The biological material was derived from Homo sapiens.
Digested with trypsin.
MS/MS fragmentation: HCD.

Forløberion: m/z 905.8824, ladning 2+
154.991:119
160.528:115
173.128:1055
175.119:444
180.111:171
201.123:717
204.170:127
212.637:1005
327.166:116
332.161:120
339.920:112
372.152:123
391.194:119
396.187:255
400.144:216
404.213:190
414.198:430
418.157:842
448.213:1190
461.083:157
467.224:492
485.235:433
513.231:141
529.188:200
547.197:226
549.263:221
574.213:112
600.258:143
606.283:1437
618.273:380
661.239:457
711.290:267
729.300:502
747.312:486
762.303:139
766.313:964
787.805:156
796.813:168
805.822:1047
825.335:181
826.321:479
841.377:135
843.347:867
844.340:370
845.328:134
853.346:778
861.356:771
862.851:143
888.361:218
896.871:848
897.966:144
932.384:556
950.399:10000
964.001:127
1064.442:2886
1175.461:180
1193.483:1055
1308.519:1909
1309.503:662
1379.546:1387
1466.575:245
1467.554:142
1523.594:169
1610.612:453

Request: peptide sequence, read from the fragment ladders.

The precursor, m/z 905.8824 with charge state 2+, has neutral mass 1809.750 Da.

y-ion ladder, read starting at the C-terminus, from H2O plus a proton (19.018):
y1 175.119: +156.101 = R
y3 391.194: +216.075 = a gap that may be D + T, or E + S (this step gives no order)
y4 448.213: +57.019 = G
y5 549.263: +101.050 = T
y6 606.283: +57.020 = G
y7 766.313: +160.030 = C(+57.02)
y8 853.346: +87.033 = S
y9 950.399: +97.053 = P
y10 1064.442: +114.043 = N
y11 1193.483: +129.041 = E
y12 1308.519: +115.036 = D
y13 1379.546: +71.027 = A
y14 1466.575: +87.029 = S
y15 1523.594: +57.019 = G
Going from the last y ion to the whole peptide (MH+): 287.16 = a gap of unknown composition

b ions, from the N-terminus, starting at a proton (1.007):
b2 201.123: +200.116 = a gap that may be L/I + S, or T + V (this step gives no order)
b ion 618.273: +417.150 = a gap of unknown composition
b ion 747.312: +129.039 = E
b ion 861.356: +114.044 = N

From b 201.123, y 1523.594 and the neutral mass: 87.05 = S

What the steps support is [200.116]SGSADENPSC(+57.02)GTG[216.075]R; they leave the rest open.

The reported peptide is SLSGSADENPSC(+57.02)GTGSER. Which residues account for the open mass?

The gap of 200.116 is SL, calculated 200.116.
The gap of 216.075 is SE, calculated 216.075.
Calculated mass 1809.744 Da; observed 1809.750 Da.

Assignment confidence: very strong, 99%
Assignments: y1 at 175.119, y3 at 391.194, y4 at 448.213, y5 at 549.263, y6 at 606.283, y7 at 766.313, y8 at 853.346, y9 at 950.399, y10 at 1064.442, y11 at 1193.483, y12 at 1308.519, y13 at 1379.546, y14 at 1466.575, y15 at 1523.594, y15++ at 762.303, y16++ at 805.822, b2 at 201.123, b7 at 618.273, b8 at 747.312, b9 at 861.356, y9-H2O at 932.384, y11-H2O at 1175.461, y16-H2O++ at 796.813, b4-H2O at 327.166, b5-H2O at 414.198, b6-H2O at 485.235, b7-H2O at 600.258, b8-H2O at 729.300, b9-H2O at 843.347, b9-NH3 at 844.340, a2 at 173.128, prec-H2O++ at 896.871